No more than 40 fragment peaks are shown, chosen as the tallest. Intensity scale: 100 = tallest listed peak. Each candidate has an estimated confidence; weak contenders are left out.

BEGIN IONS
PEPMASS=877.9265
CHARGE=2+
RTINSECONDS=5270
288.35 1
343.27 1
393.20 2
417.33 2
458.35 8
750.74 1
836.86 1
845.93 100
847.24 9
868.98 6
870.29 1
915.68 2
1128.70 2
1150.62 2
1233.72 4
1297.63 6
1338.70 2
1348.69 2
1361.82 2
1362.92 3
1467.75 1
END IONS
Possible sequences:
* (tmt)-IDM(ox)PYAASEDELR, 90%
Mods: a TMT 6/10/11-plex tag on the N-terminus and oxidation on M3
Formula: C72[13C]4H120N17[15N]O27S
Theoretical neutral mass: 1753.8396 Da
Precursor error: -0.6 ppm
Bond coverage: 4 of 12
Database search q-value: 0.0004
Protein: GTP-binding protein SAR1B (PAPYR_4898, A0ABQ8ULI3)
Residues: 154-166
Species: Paratrimastix pyriformis
Precursor neutral mass: 1753.838 Da
Peak assignments: y2 at 288.35, y3 at 417.33, b2 at 458.35, precursor-H2O++ at 868.98, y10 at 1150.62, y11 at 1297.63, b10 at 1338.70, b11 at 1467.75

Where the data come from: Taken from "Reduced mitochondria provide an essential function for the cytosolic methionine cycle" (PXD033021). Taxonomy: Paratrimastix pyriformis. Conditions of this sample: material: cells; tmt channels: differential centrifugation subcellular fractions (LOPIT). Cleaved with trypsin. Instrument = Orbitrap Fusion; fragmentation = CID. Fragment tolerance: 0.5 m/z.